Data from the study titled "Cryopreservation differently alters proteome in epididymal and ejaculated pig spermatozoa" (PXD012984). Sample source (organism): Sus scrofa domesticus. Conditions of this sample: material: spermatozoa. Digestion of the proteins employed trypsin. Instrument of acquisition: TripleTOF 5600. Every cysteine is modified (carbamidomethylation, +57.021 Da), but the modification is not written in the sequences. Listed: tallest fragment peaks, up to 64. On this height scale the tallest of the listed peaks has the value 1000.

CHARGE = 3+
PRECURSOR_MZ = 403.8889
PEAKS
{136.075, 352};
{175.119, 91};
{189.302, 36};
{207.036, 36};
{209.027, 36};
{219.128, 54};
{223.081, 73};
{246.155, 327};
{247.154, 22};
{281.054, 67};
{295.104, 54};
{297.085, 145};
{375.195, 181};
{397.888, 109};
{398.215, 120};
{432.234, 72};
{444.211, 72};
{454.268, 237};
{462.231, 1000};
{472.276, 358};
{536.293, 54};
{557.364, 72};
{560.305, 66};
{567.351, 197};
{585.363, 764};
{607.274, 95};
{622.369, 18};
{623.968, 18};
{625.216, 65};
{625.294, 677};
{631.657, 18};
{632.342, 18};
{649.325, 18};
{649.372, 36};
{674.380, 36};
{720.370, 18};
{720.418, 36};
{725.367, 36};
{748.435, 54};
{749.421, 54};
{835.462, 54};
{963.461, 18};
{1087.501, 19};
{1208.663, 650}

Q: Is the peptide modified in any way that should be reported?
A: No, none.

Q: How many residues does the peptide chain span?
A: Length: 10 residues.

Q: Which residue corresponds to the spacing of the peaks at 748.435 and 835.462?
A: Measured gap 87.027 versus residue mass 87.032: a match to serine (S).

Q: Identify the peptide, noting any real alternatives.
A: KLETLYSEAR
Posterior probability: 0.99

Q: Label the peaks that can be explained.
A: 175.119: y_1 | 246.155: y_2 | 375.195: y_3 | 462.231: y_4 | 625.294: y_5 | 472.276: b_4 | 585.363: b_5 | 748.435: b_6 | 835.462: b_7 | 607.274: y_5-H2O | 720.370: y_6-H2O | 454.268: b_4-H2O | 567.351: b_5-H2O | 557.364: a_5 | 397.888: precursor-H2O+++ | 398.215: precursor-NH3+++ | 136.075: imm Y

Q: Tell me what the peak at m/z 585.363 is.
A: m/z: 585.363 | Ion: b_5 | Description: the first 5 residues (KLETL), charge 1+

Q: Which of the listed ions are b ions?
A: b4, b5, b6 and b7.

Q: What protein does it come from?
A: Beta-defensin (A0A8D0YRT1), residues 81 to 90 (shared; other genes: 4).

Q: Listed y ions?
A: y1, y2, y3, y4 and y5.